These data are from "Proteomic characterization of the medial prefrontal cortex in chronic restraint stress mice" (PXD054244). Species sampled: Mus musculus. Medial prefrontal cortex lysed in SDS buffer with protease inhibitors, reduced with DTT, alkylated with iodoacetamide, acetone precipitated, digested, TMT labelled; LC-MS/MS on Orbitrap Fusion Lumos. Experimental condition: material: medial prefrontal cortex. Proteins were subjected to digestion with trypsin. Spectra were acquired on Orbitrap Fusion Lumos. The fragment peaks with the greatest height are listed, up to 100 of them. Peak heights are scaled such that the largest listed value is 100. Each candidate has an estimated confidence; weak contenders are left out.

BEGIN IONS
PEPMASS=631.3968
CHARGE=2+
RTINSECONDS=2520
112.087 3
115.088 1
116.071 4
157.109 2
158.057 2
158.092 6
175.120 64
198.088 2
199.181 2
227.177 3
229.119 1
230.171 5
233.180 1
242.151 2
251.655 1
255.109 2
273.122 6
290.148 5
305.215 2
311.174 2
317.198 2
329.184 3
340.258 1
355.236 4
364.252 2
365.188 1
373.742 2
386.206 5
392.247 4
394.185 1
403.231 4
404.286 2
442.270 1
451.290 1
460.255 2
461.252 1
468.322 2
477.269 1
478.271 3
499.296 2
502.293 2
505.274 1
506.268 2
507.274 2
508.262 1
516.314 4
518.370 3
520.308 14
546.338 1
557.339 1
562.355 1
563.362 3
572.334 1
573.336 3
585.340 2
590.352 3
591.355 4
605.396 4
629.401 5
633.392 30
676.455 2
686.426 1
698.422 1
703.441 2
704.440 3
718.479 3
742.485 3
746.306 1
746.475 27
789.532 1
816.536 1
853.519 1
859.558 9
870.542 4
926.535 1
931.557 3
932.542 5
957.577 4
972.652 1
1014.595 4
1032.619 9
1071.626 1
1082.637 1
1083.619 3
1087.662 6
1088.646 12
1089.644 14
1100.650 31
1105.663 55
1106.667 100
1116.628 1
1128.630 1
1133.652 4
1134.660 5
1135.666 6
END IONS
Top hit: [TMTpro]-SQLLILDR (fair, 65%); or [TMTpro]-SQLLIIDR (speculative, 30%)
Peaks accounted for (best match): 112.087 is immonium R-NH3, 157.109 is y1-H2O, 158.092 is y1-NH3, 175.120 is y1, 273.122 is y2-NH3, 290.148 is y2, 305.215 is cleaved tag, 340.258 is internal LLI, 355.236 is internal QLL, 364.252 is a1, 386.206 is y3-NH3, 392.247 is b1, 403.231 is y3, 468.322 is internal QLLI, 499.296 is y4-NH3, 502.293 is b2-H2O, 516.314 is y4, 520.308 is b2, 605.396 is a3, 629.401 is y5, 633.392 is b3, 718.479 is a4, 742.485 is y6, 746.475 is b4, 853.519 is y7-NH3, 859.558 is b5, 870.542 is y7, 972.652 is b6, 1087.662 is b7